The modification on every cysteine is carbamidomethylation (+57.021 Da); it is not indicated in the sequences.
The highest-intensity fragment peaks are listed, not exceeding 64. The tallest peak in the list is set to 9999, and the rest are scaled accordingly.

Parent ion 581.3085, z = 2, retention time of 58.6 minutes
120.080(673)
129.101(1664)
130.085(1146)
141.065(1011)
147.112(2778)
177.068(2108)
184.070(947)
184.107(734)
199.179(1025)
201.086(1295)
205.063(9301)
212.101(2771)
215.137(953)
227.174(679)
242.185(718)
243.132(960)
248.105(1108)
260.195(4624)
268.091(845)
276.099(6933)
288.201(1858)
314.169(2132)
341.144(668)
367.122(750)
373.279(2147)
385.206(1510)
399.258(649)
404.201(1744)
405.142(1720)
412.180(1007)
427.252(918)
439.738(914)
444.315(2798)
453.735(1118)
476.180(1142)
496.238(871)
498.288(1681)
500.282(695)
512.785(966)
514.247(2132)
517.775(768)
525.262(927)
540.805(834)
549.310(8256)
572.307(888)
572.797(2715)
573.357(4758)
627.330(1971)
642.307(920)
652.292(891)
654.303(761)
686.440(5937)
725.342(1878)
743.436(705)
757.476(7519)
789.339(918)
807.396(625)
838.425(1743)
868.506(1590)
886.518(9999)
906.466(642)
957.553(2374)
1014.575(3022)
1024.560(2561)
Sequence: M(ox)GAEAIQ(deam)ALLK
Confidence in the match: 99%
Modifications: oxidation on M1 and deamidation on Q7
Elemental formula: C50H88N12O17S
Precursor mass error: -7.5 ppm
Share of listed intensity explained: 80%
Bonds covered: 10 of 10
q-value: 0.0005
Neutral mass: 1160.602 Da
Interpreted peaks:
129.101 → y(1)-H2O
130.085 → y(1)-NH3
141.065 → b(2)-CH4SO
147.112 → y(1)
177.068 → a(2)
199.179 → LL-CO internal
201.086 → AE internal
205.063 → b(2)
212.101 → b(3)-CH4SO
215.137 → IQ(deam)-CO internal
227.174 → LL internal
242.185 → y(2)-H2O
243.132 → IQ(deam) internal
248.105 → a(3)
260.195 → y(2)
276.099 → b(3)
314.169 → EAI internal
341.144 → b(4)-CH4SO
373.279 → y(3)
385.206 → AEAI internal
405.142 → b(4)
412.180 → b(5)-CH4SO
427.252 → IQ(deam)AL internal
444.315 → y(4)
476.180 → b(5)
525.262 → b(6)-CH4SO
549.310 → precursor-CH4SO^2
572.307 → precursor-H2O^2
572.797 → precursor-NH3^2
573.357 → y(5)
654.303 → b(7)-CH4SO
686.440 → y(6)
725.342 → b(8)-CH4SO
757.476 → y(7)
789.339 → b(8)
838.425 → b(9)-CH4SO
868.506 → y(8)-H2O
886.518 → y(8)
957.553 → y(9)
1014.575 → y(10)

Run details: The enzyme used for digestion was trypsin. Setup: Orbitrap Fusion Lumos, HCD.